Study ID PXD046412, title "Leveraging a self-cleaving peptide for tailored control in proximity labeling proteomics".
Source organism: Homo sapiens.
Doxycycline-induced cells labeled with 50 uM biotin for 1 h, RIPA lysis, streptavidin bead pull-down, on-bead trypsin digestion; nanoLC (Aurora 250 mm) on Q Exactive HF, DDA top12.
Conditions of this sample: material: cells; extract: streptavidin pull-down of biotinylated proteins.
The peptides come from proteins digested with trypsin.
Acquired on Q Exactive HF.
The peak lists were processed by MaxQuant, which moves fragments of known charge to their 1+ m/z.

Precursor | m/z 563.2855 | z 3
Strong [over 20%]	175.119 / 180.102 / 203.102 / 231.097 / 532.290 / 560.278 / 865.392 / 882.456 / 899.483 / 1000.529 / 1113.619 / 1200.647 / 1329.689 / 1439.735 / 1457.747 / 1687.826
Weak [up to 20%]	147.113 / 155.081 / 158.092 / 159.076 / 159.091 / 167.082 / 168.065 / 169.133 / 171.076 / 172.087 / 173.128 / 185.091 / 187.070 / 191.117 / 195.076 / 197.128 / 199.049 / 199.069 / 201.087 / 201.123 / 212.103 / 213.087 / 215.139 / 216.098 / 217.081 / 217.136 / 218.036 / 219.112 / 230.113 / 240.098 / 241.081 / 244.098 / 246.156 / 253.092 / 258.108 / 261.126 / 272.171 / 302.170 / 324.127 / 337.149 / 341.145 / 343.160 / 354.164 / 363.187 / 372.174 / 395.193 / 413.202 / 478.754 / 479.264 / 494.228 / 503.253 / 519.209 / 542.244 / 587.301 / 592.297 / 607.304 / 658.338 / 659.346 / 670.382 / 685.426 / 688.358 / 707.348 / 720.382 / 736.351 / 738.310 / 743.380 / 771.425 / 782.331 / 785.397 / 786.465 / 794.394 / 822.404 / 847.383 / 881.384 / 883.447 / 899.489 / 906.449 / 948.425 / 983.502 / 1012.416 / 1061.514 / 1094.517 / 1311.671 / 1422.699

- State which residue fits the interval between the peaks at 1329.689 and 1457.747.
  Gap of 128.058 observed, consistent with residue mass 128.059 for glutamine (Q).

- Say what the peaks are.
  - 155.08: int PG
- 158.09: y1-NH3
- 173.13: int SI-CO
- 175.12: y1
- 197.13: int IT-H2O
- 199.07: int ES-H2O
- 201.12: int SI
- 203.10: a2
- 212.10: int PGG
- 213.09: b2-H2O
- 215.14: int IT
- 217.08: int ES
- 230.11: int EQ-CO
- 231.10: b2
- 240.10: int EQ-H2O
- 258.11: int EQ
- 302.17: int SIT
- 341.15: b3-H2O
- 532.29: y4
- 785.40: y7-NH3
- 882.46: y8-NH3
- 899.48: y8
- 983.50: y9-NH3
- 1000.53: y9
- 1113.62: y10
- 1200.65: y11
- 1311.67: y12-H2O
- 1329.69: y12
- 1439.74: y13-H2O
- 1457.75: y13

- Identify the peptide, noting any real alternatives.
  TEQESITPGGRPPYR
Chance of being right: 0.99
Other possibilities: none

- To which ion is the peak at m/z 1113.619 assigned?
  For m/z 1113.619, the assignment is y10: the last 10 residues (ITPGGRPPYR), charge 1+.

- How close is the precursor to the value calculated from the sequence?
  The m/z should be 563.2848 in theory, so the error is +1.3 ppm.